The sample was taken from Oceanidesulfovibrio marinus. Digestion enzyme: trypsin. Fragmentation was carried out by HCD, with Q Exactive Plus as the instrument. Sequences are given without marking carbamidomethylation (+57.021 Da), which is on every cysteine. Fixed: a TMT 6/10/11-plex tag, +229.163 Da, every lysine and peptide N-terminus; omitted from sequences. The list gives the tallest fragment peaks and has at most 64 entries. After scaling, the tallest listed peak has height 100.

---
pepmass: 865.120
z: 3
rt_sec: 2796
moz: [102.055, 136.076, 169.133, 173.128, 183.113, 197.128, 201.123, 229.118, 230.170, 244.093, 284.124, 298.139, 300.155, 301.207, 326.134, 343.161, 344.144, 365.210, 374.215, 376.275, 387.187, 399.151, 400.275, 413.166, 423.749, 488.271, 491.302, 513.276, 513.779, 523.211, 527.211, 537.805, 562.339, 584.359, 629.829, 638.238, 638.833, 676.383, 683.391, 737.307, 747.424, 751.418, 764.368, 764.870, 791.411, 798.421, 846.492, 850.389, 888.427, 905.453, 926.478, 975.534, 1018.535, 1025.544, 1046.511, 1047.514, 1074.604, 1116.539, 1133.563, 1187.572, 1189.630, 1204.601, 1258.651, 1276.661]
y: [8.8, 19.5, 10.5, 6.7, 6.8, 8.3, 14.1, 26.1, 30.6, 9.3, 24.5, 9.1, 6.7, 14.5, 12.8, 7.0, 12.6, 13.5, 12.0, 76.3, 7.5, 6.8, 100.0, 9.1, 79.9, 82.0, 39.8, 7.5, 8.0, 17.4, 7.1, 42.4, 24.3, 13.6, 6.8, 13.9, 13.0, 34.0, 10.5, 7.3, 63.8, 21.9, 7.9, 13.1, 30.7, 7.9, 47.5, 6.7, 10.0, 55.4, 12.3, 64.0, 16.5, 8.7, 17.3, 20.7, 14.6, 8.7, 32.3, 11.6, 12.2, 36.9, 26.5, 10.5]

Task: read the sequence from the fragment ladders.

With m/z 865.120 and charge 3+, the precursor has a neutral mass of 2592.338 Da.

y ladder as read from the C-terminus, with water plus a proton (19.018) as the base:
y1 376.275: +357.257 = K(+229.16)
y2 491.302: +115.027 = D
y3 562.339: +71.037 = A
y4 676.383: +114.044 = N
y5 791.411: +115.028 = D
y6 905.453: +114.042 = N
y7 1018.535: +113.082 = L/I
y8 1133.563: +115.028 = D
y9 1204.601: +71.038 = A
MH+ exceeds the last y ion by 1388.74, corresponding to a gap, left open

b series (read from the N-terminus; start 1.007, a proton):
b1 301.207: +300.200 = A with the terminal +229.16
b2 400.275: +99.068 = V
b4 584.359: +184.084 = tentatively P + S, order unknown
b5 747.424: +163.065 = Y
b6 846.492: +99.068 = V
b7 975.534: +129.042 = E
b8 1074.604: +99.070 = V
b9 1189.630: +115.026 = D
b10 1276.661: +87.031 = S

Joining the ladders at b 1276.661 and y 1204.601: 113.09 = L/I

Sequence with mass gaps: AV[gap 184.084]YVEVDSLADLNDNADK. L stands for leucine or isoleucine, which have the same mass.

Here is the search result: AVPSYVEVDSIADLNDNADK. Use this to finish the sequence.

The gap of 184.084 is PS, calculated 184.085.
The peptide's calculated mass is 2592.332 Da.

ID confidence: 99%
Peak identities:
102.055 immonium E
136.076 immonium Y
169.133 internal VP-CO
173.128 internal SI-CO
183.113 internal SI-H2O
197.128 internal VP
201.123 internal SI
229.118 internal VE
230.170 tag ion
300.155 internal IAD
301.207 b1
326.134 internal EVD-H2O
343.161 internal DLN
344.144 internal EVD
376.275 y1
387.187 internal DSIA
400.275 b2
491.302 y2
562.339 y3
584.359 b4
676.383 y4
747.424 b5
791.411 y5
846.492 b6
888.427 y6-NH3
905.453 y6
975.534 b7
1018.535 y7
1074.604 b8
1116.539 y8-NH3
1133.563 y8
1187.572 y9-NH3
1189.630 b9
1204.601 y9
1258.651 b10-H2O
1276.661 b10